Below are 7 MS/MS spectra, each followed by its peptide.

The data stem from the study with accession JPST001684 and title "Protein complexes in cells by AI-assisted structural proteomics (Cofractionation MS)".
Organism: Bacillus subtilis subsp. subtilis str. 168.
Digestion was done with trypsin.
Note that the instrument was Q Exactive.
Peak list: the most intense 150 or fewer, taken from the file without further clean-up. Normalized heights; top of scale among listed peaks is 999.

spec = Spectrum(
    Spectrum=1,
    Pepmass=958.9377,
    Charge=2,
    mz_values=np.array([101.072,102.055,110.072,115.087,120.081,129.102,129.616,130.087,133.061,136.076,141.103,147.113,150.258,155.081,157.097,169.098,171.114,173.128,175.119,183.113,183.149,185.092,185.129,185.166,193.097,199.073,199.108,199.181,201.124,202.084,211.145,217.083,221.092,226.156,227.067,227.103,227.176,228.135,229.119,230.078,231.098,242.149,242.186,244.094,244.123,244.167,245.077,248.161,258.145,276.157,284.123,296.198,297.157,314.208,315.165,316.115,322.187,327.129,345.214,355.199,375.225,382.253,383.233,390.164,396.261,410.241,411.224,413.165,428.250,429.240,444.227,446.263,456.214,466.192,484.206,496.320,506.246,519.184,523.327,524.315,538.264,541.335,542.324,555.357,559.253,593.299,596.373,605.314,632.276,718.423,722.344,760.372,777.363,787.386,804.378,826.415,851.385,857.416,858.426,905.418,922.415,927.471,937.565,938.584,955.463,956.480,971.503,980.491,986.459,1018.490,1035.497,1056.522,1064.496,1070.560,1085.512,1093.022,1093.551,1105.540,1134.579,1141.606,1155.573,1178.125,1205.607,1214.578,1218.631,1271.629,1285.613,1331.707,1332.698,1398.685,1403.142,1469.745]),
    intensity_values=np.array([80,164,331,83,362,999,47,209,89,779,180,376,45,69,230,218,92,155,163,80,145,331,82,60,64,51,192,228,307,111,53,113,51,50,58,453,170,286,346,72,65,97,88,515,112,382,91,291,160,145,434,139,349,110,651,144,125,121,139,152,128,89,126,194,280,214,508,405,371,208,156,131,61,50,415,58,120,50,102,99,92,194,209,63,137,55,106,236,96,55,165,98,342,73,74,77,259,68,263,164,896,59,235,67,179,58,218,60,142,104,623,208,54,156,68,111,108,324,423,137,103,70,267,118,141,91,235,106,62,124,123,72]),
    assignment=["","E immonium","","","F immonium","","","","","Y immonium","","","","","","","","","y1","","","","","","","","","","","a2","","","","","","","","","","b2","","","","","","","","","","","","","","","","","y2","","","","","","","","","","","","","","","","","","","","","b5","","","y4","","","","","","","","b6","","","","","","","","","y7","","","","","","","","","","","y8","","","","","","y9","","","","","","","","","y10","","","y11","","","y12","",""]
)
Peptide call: NDTGMLAEVEGYVTDFR
Chance of being right: 0.90
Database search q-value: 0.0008

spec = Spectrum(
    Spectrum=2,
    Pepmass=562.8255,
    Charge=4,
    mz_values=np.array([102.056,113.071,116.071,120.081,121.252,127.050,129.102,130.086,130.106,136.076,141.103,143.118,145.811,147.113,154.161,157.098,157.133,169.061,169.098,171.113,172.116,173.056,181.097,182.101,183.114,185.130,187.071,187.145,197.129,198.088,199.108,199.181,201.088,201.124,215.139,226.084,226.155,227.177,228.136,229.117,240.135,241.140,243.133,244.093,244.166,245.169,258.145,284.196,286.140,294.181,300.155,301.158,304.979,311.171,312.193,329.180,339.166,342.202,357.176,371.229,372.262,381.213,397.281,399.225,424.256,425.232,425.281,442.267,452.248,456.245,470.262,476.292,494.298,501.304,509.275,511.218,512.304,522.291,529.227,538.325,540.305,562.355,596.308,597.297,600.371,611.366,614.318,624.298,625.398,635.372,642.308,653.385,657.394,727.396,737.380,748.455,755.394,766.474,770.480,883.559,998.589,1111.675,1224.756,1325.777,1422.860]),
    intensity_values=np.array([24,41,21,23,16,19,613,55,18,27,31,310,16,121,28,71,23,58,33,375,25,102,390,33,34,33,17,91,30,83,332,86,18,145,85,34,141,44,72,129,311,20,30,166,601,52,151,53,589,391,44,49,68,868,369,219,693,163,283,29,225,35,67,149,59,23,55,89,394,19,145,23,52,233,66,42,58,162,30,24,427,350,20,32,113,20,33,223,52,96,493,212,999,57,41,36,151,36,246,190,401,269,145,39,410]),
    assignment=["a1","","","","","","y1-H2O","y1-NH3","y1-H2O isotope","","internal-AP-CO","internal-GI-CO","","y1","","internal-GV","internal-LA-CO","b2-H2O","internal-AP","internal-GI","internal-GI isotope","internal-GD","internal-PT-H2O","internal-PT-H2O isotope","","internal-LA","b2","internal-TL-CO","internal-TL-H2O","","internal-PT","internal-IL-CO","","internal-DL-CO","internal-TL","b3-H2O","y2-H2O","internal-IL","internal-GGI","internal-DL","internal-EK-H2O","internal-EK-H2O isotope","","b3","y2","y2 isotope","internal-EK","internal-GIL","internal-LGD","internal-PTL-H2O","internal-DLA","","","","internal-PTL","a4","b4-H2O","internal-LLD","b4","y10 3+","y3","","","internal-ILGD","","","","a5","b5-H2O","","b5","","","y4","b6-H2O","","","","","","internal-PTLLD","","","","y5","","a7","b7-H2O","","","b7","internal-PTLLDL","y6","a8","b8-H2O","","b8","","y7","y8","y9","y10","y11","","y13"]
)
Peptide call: EGGILGDLAPTLLDLLGVEKPK
Chance of being right: 0.99
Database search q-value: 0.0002

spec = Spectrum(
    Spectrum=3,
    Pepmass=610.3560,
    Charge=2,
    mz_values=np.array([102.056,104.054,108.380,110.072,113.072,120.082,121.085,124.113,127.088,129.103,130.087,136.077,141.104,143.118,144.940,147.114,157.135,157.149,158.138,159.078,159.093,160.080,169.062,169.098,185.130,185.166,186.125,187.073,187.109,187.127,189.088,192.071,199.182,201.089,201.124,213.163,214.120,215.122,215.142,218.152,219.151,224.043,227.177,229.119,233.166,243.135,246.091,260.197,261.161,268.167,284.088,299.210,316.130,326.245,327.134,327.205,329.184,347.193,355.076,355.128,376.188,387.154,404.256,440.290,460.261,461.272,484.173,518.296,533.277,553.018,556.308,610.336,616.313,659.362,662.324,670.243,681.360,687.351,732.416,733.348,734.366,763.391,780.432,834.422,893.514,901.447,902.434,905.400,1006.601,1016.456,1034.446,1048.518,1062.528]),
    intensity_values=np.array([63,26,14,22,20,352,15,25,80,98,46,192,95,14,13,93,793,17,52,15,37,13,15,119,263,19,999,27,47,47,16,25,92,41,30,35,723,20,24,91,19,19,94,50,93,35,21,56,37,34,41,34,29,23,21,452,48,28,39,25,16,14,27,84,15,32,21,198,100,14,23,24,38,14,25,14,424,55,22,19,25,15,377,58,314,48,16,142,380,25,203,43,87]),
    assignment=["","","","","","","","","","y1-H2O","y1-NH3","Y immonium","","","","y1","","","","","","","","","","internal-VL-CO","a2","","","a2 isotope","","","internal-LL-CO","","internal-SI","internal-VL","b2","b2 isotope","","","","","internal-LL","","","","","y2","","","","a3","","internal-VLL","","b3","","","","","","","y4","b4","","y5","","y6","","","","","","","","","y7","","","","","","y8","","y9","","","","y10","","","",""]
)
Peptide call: NVLLVYGGGSIK
Chance of being right: 0.99
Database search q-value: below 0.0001

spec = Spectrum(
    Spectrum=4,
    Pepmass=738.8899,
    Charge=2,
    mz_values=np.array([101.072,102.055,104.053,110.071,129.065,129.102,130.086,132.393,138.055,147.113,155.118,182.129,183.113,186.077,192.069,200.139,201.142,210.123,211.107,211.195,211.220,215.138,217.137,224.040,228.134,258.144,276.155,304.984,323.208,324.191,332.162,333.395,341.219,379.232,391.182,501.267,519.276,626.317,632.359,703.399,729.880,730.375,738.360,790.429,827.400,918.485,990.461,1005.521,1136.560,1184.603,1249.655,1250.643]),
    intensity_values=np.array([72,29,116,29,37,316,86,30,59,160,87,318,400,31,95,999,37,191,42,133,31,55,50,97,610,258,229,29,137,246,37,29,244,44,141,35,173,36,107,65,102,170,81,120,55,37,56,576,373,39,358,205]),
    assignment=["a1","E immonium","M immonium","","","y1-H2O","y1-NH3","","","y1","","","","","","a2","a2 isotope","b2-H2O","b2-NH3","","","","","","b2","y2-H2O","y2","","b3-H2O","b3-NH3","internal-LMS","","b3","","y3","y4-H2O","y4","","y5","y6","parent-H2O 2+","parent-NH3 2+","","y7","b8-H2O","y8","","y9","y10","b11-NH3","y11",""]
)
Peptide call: QVLMSQSALKDEK
Chance of being right: 0.99
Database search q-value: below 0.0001

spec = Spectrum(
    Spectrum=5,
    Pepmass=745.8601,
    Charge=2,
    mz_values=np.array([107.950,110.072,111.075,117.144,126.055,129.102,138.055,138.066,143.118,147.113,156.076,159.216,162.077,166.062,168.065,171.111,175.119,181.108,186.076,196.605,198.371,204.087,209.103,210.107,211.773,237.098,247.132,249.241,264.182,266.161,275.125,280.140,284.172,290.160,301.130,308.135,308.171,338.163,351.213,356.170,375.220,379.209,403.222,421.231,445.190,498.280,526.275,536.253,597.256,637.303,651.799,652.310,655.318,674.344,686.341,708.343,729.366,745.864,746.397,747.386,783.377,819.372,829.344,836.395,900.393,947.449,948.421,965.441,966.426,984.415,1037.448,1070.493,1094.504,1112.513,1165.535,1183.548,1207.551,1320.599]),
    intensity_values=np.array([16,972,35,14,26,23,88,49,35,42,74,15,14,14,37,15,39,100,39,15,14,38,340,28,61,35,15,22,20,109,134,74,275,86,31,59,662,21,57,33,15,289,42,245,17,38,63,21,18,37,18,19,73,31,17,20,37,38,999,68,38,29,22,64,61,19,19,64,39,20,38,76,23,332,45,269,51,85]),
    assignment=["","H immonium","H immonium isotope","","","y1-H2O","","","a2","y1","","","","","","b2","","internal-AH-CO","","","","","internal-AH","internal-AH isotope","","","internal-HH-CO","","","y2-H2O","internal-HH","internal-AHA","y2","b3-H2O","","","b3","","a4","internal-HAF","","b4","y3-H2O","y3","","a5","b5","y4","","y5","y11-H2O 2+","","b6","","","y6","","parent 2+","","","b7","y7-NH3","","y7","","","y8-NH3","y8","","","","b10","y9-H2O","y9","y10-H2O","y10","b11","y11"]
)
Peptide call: VAHAFEQATDHHK
Chance of being right: 0.99
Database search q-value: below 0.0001

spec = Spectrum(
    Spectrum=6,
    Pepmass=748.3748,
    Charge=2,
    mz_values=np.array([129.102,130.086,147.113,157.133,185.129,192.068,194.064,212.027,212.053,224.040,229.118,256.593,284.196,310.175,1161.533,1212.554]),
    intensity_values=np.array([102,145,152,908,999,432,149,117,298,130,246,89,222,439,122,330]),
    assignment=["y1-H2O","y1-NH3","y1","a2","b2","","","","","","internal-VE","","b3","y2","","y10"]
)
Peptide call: AIVEATTHFTDYK
Chance of being right: 0.90
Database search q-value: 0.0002

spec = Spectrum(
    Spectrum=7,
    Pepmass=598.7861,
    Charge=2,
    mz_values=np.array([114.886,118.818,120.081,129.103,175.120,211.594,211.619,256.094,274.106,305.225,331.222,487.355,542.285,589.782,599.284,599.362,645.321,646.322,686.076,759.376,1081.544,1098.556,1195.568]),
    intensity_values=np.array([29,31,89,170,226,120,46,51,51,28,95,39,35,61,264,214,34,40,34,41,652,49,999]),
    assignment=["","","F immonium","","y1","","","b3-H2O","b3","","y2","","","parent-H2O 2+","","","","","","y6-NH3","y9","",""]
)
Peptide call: DGTFTNTERR
Chance of being right: 0.90
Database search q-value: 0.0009